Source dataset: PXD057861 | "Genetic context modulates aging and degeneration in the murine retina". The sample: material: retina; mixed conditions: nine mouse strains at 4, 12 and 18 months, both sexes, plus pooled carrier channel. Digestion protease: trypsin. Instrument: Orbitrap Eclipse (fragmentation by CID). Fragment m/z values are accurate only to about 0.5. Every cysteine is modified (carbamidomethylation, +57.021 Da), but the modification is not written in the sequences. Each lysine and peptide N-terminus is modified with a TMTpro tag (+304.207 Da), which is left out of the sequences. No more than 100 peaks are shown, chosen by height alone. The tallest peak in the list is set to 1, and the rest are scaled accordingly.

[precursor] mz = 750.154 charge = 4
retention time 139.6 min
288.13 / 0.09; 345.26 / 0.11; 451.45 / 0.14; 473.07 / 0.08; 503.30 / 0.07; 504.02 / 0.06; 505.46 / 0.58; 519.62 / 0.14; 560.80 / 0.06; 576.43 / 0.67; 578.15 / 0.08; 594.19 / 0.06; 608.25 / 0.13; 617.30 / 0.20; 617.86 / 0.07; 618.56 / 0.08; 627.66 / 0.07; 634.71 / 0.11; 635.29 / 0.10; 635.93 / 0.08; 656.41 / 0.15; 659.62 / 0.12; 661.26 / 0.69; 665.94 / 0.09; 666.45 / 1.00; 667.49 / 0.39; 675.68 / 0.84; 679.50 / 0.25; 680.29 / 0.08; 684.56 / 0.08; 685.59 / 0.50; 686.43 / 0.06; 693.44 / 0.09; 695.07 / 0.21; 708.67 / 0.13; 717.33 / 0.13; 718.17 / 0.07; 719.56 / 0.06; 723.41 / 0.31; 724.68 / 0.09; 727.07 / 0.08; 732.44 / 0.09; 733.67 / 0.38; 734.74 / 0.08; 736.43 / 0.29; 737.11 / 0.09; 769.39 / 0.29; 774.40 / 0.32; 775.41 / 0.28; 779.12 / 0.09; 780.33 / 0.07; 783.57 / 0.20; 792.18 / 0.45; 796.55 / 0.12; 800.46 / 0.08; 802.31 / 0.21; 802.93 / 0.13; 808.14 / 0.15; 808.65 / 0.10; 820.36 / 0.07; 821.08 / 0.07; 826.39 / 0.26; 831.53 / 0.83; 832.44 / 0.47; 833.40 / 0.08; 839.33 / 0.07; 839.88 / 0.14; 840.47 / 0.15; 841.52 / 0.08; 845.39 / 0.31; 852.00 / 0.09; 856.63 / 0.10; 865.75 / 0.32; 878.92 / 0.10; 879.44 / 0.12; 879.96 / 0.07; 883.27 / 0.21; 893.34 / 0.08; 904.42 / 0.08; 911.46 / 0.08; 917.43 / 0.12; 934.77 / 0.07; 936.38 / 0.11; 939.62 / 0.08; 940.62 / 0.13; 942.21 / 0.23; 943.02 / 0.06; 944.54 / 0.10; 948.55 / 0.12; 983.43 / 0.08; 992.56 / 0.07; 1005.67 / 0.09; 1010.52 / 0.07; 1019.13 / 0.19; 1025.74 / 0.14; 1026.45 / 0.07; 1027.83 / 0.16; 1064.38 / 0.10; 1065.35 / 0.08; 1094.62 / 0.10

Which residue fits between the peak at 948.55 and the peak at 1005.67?
A gap of 57.12 fits glycine (G), residue mass 57.02.

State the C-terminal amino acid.
That is arginine (R).

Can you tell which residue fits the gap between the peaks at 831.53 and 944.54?
Spacing 113.01 -> leucine or isoleucine (L/I), residue mass 113.08.

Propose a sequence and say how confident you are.
TLFPGQGNNSYVFPGVALGVVACGLR
Match confidence: secure
Also possible: none found

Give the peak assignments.
y2 (288.13), y3 (345.26), y9++ (473.07), y4 (505.46), b2 (519.62), y5 (576.43), y13++ (635.29), b3 (666.45), b3 iso1 (667.49), y6 (675.68), y14++ (708.67), y7 (774.40), y8 (831.53), y8 iso1 (832.44), y16++ (839.88), b13++ (865.75), y17++ (883.27), y9 (944.54), b6 (948.55), b7 (1005.67), y20++ (1025.74), b17++ (1027.83)

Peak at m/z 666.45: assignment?
m/z 666.45 = b3; the first 3 residues (TLF), charge 1+.